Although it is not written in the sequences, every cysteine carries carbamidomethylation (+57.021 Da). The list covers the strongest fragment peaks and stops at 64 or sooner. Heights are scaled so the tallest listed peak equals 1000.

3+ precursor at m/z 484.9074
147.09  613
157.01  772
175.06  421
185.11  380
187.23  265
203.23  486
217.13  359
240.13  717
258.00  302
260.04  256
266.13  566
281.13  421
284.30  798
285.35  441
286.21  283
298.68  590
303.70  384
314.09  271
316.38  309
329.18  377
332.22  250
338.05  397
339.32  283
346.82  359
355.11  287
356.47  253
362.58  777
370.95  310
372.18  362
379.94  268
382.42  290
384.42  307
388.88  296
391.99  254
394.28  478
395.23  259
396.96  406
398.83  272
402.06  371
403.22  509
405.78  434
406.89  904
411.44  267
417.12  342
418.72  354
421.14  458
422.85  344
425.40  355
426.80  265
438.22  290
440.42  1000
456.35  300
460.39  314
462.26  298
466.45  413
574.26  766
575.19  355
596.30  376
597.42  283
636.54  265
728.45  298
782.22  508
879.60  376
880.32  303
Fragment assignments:
- y1, 147.09
- y2, 284.30
- y5, 596.30
- y7, 782.22
- y7 2+, 391.99
- y8, 879.60
- y8 2+, 440.42
- b5, 574.26
- b7, 728.45
- y2-H2O, 266.13
- y3-H2O, 394.28
- b3-H2O, 314.09
- a2, 175.06
- b3 or y9 3+, 332.22
- b5 13C, 575.19
Peptide call: SN(+0.98)EKNPGELAQHK (likely) or SNEKN(+0.98)PGELAQHK (long shot)
The site of the modification is ambiguous.
Protein match: Supervillin (SVIL, O95425); Position in protein: 1688-1700

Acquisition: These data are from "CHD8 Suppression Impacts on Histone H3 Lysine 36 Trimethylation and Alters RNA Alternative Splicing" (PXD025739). Material from Homo sapiens was analysed. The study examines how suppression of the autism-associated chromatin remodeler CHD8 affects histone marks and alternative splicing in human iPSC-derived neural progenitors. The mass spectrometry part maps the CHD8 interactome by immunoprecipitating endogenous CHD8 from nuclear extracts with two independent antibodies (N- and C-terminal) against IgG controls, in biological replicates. The sample: strain: iPSC-derived neural progenitor line GM8330-8; material: nuclear fraction; treatment: CHD8 immunoprecipitation (antibody NB100-60418, C-terminal); extract: co-immunoprecipitate, in-gel trypsin digest. Proteolytic enzyme: trypsin. MS/MS on Orbitrap Fusion, fragmentation by HCD. Fragments were measured at unit resolution, so match them within 0.5 m/z.